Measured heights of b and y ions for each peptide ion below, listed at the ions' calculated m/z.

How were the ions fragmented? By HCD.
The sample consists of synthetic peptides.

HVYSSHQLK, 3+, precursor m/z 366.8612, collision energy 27
147.113 39 y1
237.135 81 b2
260.197 13 y2
263.161 25 y4(2+)
306.677 9 y5(2+)
350.193 8 y6(2+)
356.164 27 b6(2+)
388.255 20 y3
400.198 23 b3
420.193 100 b7(2+)
431.725 26 y7(2+)
476.735 14 b8(2+)
481.259 7 y8(2+)
487.230 13 b4
525.314 28 y4
574.262 13 b5
612.346 18 y5
699.378 42 y6
711.321 20 b6
862.442 14 y7

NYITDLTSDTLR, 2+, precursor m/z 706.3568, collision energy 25
175.119 2 y1
278.114 54 b2
389.251 4 y3
391.198 46 b3
492.245 7 b4
504.278 4 y4
567.804 5 y10(2+)
591.310 14 y5
607.272 5 b5
649.335 2 y11(2+)
692.357 31 y6
720.356 4 b6
805.441 15 y7
821.404 2 b7
920.468 28 y8
1021.516 100 y9
1134.600 52 y10

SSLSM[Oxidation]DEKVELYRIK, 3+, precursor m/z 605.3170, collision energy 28
147.113 8 y1
175.071 19 b2
260.197 2 y2
288.155 3 b3
346.726 3 y5(2+)
375.187 4 b4
411.248 3 y6(2+)
416.298 3 y3
460.782 3 y7(2+)
524.829 3 y8(2+)
561.753 1 b10(2+)
579.361 11 y4
589.351 8 y9(2+)
646.864 13 y10(2+)
692.445 13 y5
720.382 19 y11(2+)
763.898 100 y12(2+)
766.292 2 b7
820.440 48 y13(2+)
863.956 10 y14(2+)
894.387 2 b8
920.556 5 y7
993.456 2 b9
1048.651 2 y8
1122.498 2 b10

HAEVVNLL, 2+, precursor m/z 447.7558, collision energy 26
132.102 36 y1
245.186 13 y2
268.645 2 b5(2+)
325.666 8 b6(2+)
382.208 3 b7(2+)
437.214 21 b4
536.283 25 b5
650.326 100 b6
763.410 41 b7

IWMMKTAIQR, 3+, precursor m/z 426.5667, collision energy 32
175.119 23 y1
300.171 15 b2
303.178 12 y2
358.724 18 y6(2+)
416.262 18 y3
424.245 13 y7(2+)
431.211 2 b3
487.299 40 y4
489.765 21 y8(2+)
582.804 16 y9(2+)
588.346 100 y5
716.441 58 y6
847.482 48 y7
978.522 10 y8

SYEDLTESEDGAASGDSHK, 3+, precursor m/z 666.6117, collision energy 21
147.113 3 y1
251.103 37 b2
351.164 1 y7(2+)
371.204 2 y3
380.145 10 b3
415.194 2 y9(2+)
472.707 1 y10(2+)
495.172 7 b4
537.228 2 y11(2+)
543.252 2 y5
580.744 8 y12(2+)
608.256 8 b5
630.284 9 y6
645.266 16 y13(2+)
695.789 47 y14(2+)
701.321 5 y7
709.304 2 b6
752.332 15 y15(2+)
809.845 45 y16(2+)
829.380 3 y9
838.346 1 b7
874.366 100 y17(2+)
944.407 1 y10
955.898 1 y18(2+)
1073.449 1 y11
1160.481 1 y12

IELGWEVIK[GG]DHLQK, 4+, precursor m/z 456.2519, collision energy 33
147.113 43 y1
243.134 70 b2
275.171 21 y2
332.526 5 y7(3+)
356.218 15 b3
365.549 5 y8(3+)
388.255 14 y3
413.239 32 b4
441.743 47 y6(2+)
498.285 100 y7(2+)
525.314 33 y4
547.819 45 y8(2+)
599.319 15 b5
612.341 29 y9(2+)
640.341 61 y5
705.380 9 y10(2+)
728.361 19 b6
733.891 19 y11(2+)
882.479 71 y6
995.563 26 y7
1094.632 10 y8

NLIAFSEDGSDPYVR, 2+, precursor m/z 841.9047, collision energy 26
175.119 8 y1
228.134 85 b2
274.187 3 y2
341.218 86 b3
412.255 39 b4
437.251 1 y3
534.303 82 y4
559.324 11 b5
562.746 1 y10(2+)
636.281 7 y11(2+)
646.356 3 b6
649.330 7 y5
671.799 3 y12(2+)
728.341 9 y13(2+)
736.362 6 y6
793.384 26 y7
890.425 3 b8
908.411 28 y8
1037.453 27 y9
1124.485 75 y10
1149.506 3 b11
1271.554 65 y11
1342.591 100 y12
1455.675 20 y13

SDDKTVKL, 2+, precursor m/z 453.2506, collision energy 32
132.102 82 y1
203.066 81 b2
260.197 100 y2
294.708 11 y5(2+)
318.093 26 b3
352.221 66 y6(2+)
359.265 15 y3
387.703 7 b7(2+)
409.735 34 y7(2+)
446.188 46 b4
460.313 36 y4
547.236 69 b5
588.408 30 y5
646.304 78 b6
703.435 47 y6
774.399 14 b7
818.462 18 y7

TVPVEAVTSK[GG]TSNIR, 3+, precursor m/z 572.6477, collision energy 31
175.119 13 y1
201.123 55 b2
288.203 7 y2
295.666 3 y5(2+)
298.176 3 b3
402.246 6 y3
416.735 15 y6(2+)
460.251 14 y7(2+)
489.278 39 y4
510.775 19 y8(2+)
560.309 11 y9(2+)
563.809 5 b10(2+)
590.326 82 y5
595.828 7 y10(2+)
597.324 17 b6
660.349 30 y11(2+)
709.884 10 y12(2+)
758.410 100 y13(2+)
832.464 21 y6
919.496 34 y7
1020.543 82 y8
1119.612 21 y9
1190.649 17 y10
1319.691 22 y11